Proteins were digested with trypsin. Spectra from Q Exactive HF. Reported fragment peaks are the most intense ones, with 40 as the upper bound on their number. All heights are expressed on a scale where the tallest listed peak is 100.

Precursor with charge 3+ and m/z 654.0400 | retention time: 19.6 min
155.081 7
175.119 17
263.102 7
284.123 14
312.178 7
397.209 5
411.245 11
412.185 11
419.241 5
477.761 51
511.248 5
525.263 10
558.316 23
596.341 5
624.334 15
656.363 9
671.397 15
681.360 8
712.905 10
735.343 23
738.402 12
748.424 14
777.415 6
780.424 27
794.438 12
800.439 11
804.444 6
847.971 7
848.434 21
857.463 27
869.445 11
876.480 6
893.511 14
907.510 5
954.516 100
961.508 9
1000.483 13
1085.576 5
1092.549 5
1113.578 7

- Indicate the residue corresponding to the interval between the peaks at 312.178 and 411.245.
  Difference 99.067, in line with valine (V) (residue mass 99.068).

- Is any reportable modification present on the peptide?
  Modifications to report: none.

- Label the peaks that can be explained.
  155.081 -> int PG | 175.119 -> y1 | 284.123 -> int PGE | 312.178 -> y2 | 397.209 -> int LPGE | 411.245 -> y3 | 412.185 -> int PANE | 477.761 -> y8²⁺ | 511.248 -> b5 | 525.263 -> int PANEI | 558.316 -> y4 | 596.341 -> a6 | 624.334 -> b6 | 671.397 -> y5 | 780.424 -> b8 | 800.439 -> y6 | 857.463 -> y7 | 876.480 -> b9-NH3 | 893.511 -> b9 | 954.516 -> y8

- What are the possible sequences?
  1) VPANEIVGLLPGELFVHR (confidence 99%)